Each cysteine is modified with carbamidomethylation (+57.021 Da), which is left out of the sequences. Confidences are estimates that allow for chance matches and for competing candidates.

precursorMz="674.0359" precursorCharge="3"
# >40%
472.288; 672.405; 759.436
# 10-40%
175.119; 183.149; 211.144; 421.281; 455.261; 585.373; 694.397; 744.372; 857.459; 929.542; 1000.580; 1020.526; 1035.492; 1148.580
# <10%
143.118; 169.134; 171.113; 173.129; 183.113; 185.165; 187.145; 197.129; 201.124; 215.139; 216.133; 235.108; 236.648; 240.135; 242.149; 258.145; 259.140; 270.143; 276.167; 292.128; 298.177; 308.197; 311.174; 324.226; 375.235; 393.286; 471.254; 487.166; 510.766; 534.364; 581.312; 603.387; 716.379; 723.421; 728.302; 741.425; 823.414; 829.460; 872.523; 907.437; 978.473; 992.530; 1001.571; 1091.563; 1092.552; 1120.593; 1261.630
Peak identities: 143.12: internal-GL-CO, 169.13: internal-PV-CO, 171.11: internal-GL, 173.13: internal-LS-CO, 175.12: y1, 183.11: internal-LS-H2O, 183.15: a2, 197.13: internal-PV, 201.12: internal-LS, 211.14: b2, 235.11: internal-YA, 236.65: y4^2, 240.14: internal-GLS-H2O, 242.15: internal-AGL, 258.15: internal-GLS, 259.14: y2-NH3, 276.17: y2, 292.13: internal-YAG, 298.18: internal-SLP, 308.20: b3, 324.23: internal-PLL, 375.24: y3, 393.29: a4, 421.28: b4, 455.26: y4-NH3, 472.29: y4, 487.17: internal-CYY, 534.36: b5, 581.31: internal-PPLLC, 585.37: y5, 672.41: y6, 694.40: b6, 741.43: y7-H2O, 744.37: internal-PPLLCY, 759.44: y7, 829.46: a7, 857.46: b7, 872.52: y8, 929.54: y9, 992.53: a8, 1000.58: y10, 1020.53: b8, 1091.56: b9, 1120.59: a10, 1148.58: b10
Shortlist:
- IPPLLCYYAGLSSLPVTR (prob. 98%)
Modifications: only the fixed ones; Calculated monoisotopic mass: 2019.0863 Da; Precursor mass error: -0.2 ppm; Cleavages seen: 16 of 17; Protein match: HpcH/HpaI aldolase/citrate lyase domain-containing protein (BJF96_g15, A0A2J8CHM9); Protein's organism: Verticillium dahliae; Observed mass: 2019.086 Da

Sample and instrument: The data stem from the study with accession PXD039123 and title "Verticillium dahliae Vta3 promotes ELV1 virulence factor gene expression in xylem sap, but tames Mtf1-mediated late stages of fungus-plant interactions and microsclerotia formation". This sample is of Verticillium dahliae JR2 origin. The sample: strain: JR2; material: mycelium; medium: potato dextrose medium; time: 5 days growth; extract: GFP-Trap pull-down eluate. Enzyme used for proteolysis: trypsin. Measurements were performed with Q Exactive HF as the instrument. Where isotope peaks gave a fragment's charge, it was converted to its singly charged m/z.